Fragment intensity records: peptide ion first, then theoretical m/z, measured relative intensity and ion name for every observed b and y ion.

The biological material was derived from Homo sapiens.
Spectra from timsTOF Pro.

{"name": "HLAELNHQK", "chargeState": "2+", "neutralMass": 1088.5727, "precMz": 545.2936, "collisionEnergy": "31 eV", "mz_array": [251.150, 322.187, 451.230, 564.314, 639.357, 678.357, 768.400, 815.416, 839.437, 943.474, 952.521], "intensity_array": [9902, 3010, 9609, 5049, 10000, 8447, 5342, 9224, 9224, 2622, 8154], "label": ["b2+", "b3+", "b4+", "b5+", "y5+", "b6+", "y6+", "b7+", "y7+", "b8+", "y8+"]}

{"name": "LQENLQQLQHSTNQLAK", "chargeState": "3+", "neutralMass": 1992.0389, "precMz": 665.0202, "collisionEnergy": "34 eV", "mz_array": [218.150, 242.150, 331.234, 371.193, 449.741, 459.293, 485.235, 513.770, 570.312, 573.336, 598.320, 616.823, 634.341, 660.339, 674.383, 698.371, 726.378, 754.913, 761.415, 767.884, 811.934, 854.437, 876.455, 898.474, 923.974, 940.485, 967.521, 1026.533, 1139.617, 1232.638, 1267.675, 1395.734], "intensity_array": [225, 3469, 5493, 1802, 2072, 1711, 1847, 1194, 1373, 2544, 2095, 3560, 2793, 2747, 4346, 7500, 1554, 1735, 4910, 2004, 10000, 2028, 4888, 6440, 2544, 1892, 1418, 856, 789, 3535, 586, 2455], "label": ["y2+", "b2+", "y3+", "b3+", "y8++", "y4+", "b4+", "y9++", "y10++", "y5+", "b5+", "b10++", "y11++", "b11++", "y6+", "y12++", "b6+", "y13++", "y7+", "b13++", "y14++", "b7+", "y15++", "y8+", "b16++", "y16++", "b8+", "y9+", "y10+", "b10+", "y11+", "y12+"]}

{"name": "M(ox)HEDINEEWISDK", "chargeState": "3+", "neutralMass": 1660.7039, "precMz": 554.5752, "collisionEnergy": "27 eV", "mz_array": [262.140, 349.172, 414.144, 462.256, 529.171, 642.255, 648.335, 756.298, 758.306, 777.378, 885.341, 906.420, 1014.383, 1020.463], "intensity_array": [6494, 6235, 1237, 10000, 6338, 7734, 4021, 3093, 2113, 4226, 4639, 2783, 3711, 6597], "label": ["y2+", "y3+", "b3+", "y4+", "b4+", "b5+", "y5+", "b6+", "b12++", "y6+", "b7+", "y7+", "b8+", "y8+"]}

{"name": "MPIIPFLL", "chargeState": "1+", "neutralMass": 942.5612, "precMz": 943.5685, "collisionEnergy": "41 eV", "mz_array": [245.186, 342.185, 455.269, 489.307, 552.321, 602.391, 699.390, 812.474], "intensity_array": [5386, 8447, 3608, 10000, 2693, 3608, 2786, 2054], "label": ["y2+", "b3+", "b4+", "y4+", "b5+", "y5+", "b6+", "b7+"]}

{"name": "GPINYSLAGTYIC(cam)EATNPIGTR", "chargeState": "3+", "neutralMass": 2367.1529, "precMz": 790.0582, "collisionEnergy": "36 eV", "mz_array": [543.325, 616.309, 657.368, 745.388, 758.416, 873.446, 958.495, 974.494, 1118.526, 1137.557, 1250.642], "intensity_array": [5386, 7886, 8271, 7212, 8940, 4614, 7212, 4326, 10000, 6440, 6250], "label": ["y5+", "y11++", "y6+", "b7+", "y7+", "b9+", "y9+", "b10+", "y10+", "b11+", "b12+"]}

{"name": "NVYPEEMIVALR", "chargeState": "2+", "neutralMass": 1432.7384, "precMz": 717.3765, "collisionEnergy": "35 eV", "mz_array": [377.182, 458.309, 702.433, 960.518, 1057.571, 1220.634], "intensity_array": [8506, 10000, 7197, 3364, 9531, 3831], "label": ["b3+", "y4+", "y6+", "y8+", "y9+", "y10+"]}

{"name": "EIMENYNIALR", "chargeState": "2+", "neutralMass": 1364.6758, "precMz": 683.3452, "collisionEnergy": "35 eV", "mz_array": [243.134, 288.203, 359.240, 374.174, 472.324, 503.217, 586.367, 617.260, 749.430, 780.323, 863.473, 894.366, 992.516, 1123.556, 1236.641], "intensity_array": [2900, 4800, 3550, 3149, 2300, 2549, 6323, 1475, 6450, 6177, 9902, 1425, 10000, 5923, 600], "label": ["b2+", "y2+", "y3+", "b3+", "y4+", "b4+", "y5+", "b5+", "y6+", "b6+", "y7+", "b7+", "y8+", "y9+", "y10+"]}

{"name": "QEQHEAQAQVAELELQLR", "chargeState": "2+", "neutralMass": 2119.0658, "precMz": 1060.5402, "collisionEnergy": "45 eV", "mz_array": [288.203, 386.167, 416.262, 523.226, 529.346, 652.269, 658.388, 723.306, 771.472, 851.364, 900.515, 922.401, 971.552, 1050.460, 1070.620, 1149.528, 1198.679, 1269.716, 1397.775, 1468.812, 1591.735, 1597.854], "intensity_array": [8652, 5479, 7383, 9761, 7700, 5874, 6826, 7935, 10000, 7700, 4048, 5479, 5952, 1904, 6982, 714, 3015, 5396, 3650, 5479, 7222, 4841], "label": ["y2+", "b3+", "y3+", "b4+", "y4+", "b5+", "y5+", "b6+", "y6+", "b7+", "y7+", "b8+", "y8+", "b9+", "y9+", "b10+", "y10+", "y11+", "y12+", "y13+", "b14+", "y14+"]}